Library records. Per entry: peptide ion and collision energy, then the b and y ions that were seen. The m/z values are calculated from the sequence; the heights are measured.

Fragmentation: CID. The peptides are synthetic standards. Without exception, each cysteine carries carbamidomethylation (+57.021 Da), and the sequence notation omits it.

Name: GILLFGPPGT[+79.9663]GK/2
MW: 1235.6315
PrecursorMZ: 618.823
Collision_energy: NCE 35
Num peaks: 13
284.197 7 b3
397.281 6 b4
477.228 2 y9++
533.770 7 y10++
539.223 2 y5
544.349 13 b5
590.312 100 y11++
601.371 22 b6
636.275 12 y6
693.297 18 y7
840.365 17 y8
852.498 1 b9
953.449 7 y9

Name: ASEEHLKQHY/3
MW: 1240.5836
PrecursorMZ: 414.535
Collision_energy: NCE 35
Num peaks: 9
159.076 12 b2
182.081 11 y1
288.119 1 b3
344.692 5 y5++
477.743 18 y7++
530.762 6 b9++
542.265 100 y8++
554.221 1 b5
585.781 77 y9++

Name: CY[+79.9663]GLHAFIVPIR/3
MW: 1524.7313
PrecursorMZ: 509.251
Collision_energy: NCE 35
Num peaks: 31
175.119 8 y1
193.132 3 y3++
242.666 4 y4++
288.203 5 y2
299.208 4 y5++
356.120 77 b5++
372.742 2 y6++
385.256 100 y3
391.638 69 b6++
404.068 10 b2
408.261 7 y7++
461.089 5 b3
465.172 87 b7++
476.790 21 y8++
484.324 75 y4
521.714 38 b8++
533.332 4 y9++
561.843 32 y10++
571.249 19 b9++
574.173 4 b4
597.408 80 y5
619.775 4 b10++
676.317 4 b11++
683.358 20 y11++
711.232 24 b5
744.477 53 y6
782.269 14 b6
815.514 20 y7
929.338 10 b7
1042.422 4 b8
1141.490 3 b9

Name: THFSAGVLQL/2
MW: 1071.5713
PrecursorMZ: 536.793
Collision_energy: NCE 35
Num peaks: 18
239.114 2 b2
260.160 12 y2
350.674 2 b7++
373.245 24 y3
386.182 3 b3
407.216 32 b8++
471.246 100 b9++
472.313 4 y4
473.214 6 b4
529.334 3 y5
544.251 2 b5
600.372 2 y6
601.273 3 b6
687.404 1 y7
700.341 64 b7
813.425 37 b8
834.472 2 y8
941.484 14 b9

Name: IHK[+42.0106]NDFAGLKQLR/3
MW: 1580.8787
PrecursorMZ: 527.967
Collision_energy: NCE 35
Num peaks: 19
251.150 14 b2
357.735 4 y6++
393.253 2 y7++
416.262 5 y3
421.256 6 b3
466.787 21 y8++
544.357 6 y4
581.322 14 y10++
650.326 8 b5
657.441 5 y5
666.375 100 y11++
714.462 7 y6
734.905 6 y12++
785.499 3 y7
797.394 2 b6
868.431 1 b7
925.453 2 b8
932.568 2 y8
1038.537 2 b9

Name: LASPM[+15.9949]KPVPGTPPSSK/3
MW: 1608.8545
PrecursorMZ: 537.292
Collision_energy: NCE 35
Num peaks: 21
185.128 8 b2
258.145 3 y5++
272.160 10 b3
308.669 1 y6++
385.706 100 y8++
418.230 2 y4
420.736 19 b8++
483.766 1 y10++
497.773 3 b10++
515.282 16 y5
516.249 7 b5
548.297 4 b11++
616.330 3 y6
621.332 3 y12++
669.858 64 y13++
673.352 8 y7
713.374 94 y14++
741.396 1 b7
748.893 10 y15++
770.404 35 y8
840.465 27 b8

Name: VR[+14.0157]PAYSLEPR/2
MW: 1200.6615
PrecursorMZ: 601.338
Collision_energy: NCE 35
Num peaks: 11
175.119 3 y1
270.192 2 b2
272.172 63 y2
438.282 1 b4
466.745 4 y8++
514.298 1 y4
764.394 3 y6
801.462 3 b7
930.504 100 b8
932.484 23 y8
1027.557 1 b9

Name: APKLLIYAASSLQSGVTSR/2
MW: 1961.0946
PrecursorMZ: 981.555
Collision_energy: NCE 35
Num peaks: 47
363.199 15 y3
410.276 10 b4
462.267 4 y4
471.295 3 b9++
511.267 3 y10++
514.811 1 b10++
519.289 21 y5
523.360 12 b5
546.786 1 y11++
558.327 3 b11++
582.304 3 y12++
606.321 38 y6
614.869 3 b12++
636.444 51 b6
663.836 3 y13++
722.414 3 b14++
734.379 39 y7
750.925 1 b15++
776.920 3 y15++
799.508 49 b7
800.459 15 b16++
833.462 4 y16++
847.463 40 y8
850.983 8 b17++
870.545 67 b8
894.499 6 b18++
897.510 64 y17++
934.495 60 y9
941.582 88 b9
946.036 12 y18++
1021.527 100 y10
1028.614 36 b10
1092.564 81 y11
1115.646 15 b11
1163.601 67 y12
1228.730 26 b12
1326.665 93 y13
1356.789 32 b13
1439.749 42 y14
1443.821 15 b14
1500.842 6 b15
1552.833 21 y15
1599.911 28 b16
1665.917 10 y16
1700.958 6 b17
1787.990 4 b18
1794.012 3 y17

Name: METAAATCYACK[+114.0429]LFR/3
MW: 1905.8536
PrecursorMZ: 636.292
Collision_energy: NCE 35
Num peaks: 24
261.090 14 b2
322.187 6 y2
339.208 1 y4++
362.138 4 b3
419.224 5 y5++
433.175 2 b4
435.271 3 y3
454.742 3 y6++
504.212 6 b5
575.249 3 b6
616.289 7 y8++
666.813 9 y9++
676.297 1 b7
677.409 3 y4
702.332 18 y10++
736.802 2 b12++
737.850 30 y11++
773.369 13 y12++
823.893 100 y13++
836.328 1 b8
837.440 5 y5
888.414 19 y14++
908.477 4 y6
1071.540 2 y7

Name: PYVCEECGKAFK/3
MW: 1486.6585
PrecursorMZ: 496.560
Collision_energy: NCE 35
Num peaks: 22
147.113 1 y1
261.123 22 b2
275.671 2 y5++
294.181 2 y2
355.686 11 y6++
360.192 7 b3
365.218 6 y3
420.208 5 y7++
484.729 5 y8++
520.222 5 b4
550.335 8 y5
564.744 24 y9++
597.750 3 b10++
614.278 100 y10++
649.265 9 b5
671.284 4 b11++
695.810 52 y11++
710.365 8 y6
778.308 5 b6
839.408 2 y7
968.451 3 y8
1128.481 1 y9

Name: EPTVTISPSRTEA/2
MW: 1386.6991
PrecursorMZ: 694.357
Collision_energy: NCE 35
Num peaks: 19
320.145 1 y3
427.219 2 b4
476.246 3 y4
528.266 3 b5
530.785 2 y10++
563.278 2 y5
581.309 3 y11++
585.312 2 b11++
629.836 4 y12++
641.350 11 b6
649.833 14 b12++
660.331 60 y6
728.383 3 b7
747.363 100 y7
860.447 28 y8
961.495 48 y9
1060.563 3 y10
1068.568 1 b10
1161.611 1 y11

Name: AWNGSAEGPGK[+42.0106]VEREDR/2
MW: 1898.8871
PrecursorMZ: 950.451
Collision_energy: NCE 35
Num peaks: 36
290.146 10 y2
372.167 2 b3
419.188 5 y3
429.188 3 b4
516.220 4 b5
549.254 1 b11++
564.294 5 y9++
575.290 14 y4
592.805 100 y10++
657.326 7 y11++
663.310 2 b13++
692.844 9 y12++
704.332 2 y5
716.300 6 b7
736.360 6 y13++
741.360 1 b14++
764.871 21 y14++
773.321 1 b8
803.401 7 y6
805.882 2 b15++
821.893 22 y15++
863.395 2 b16++
870.374 2 b9
914.932 12 y16++
927.396 5 b10
973.506 2 y7
1097.501 3 b11
1127.580 5 y9
1184.602 28 y10
1196.569 3 b12
1313.644 1 y11
1325.612 7 b13
1384.682 1 y12
1481.713 5 b14
1610.756 29 b15
1725.783 86 b16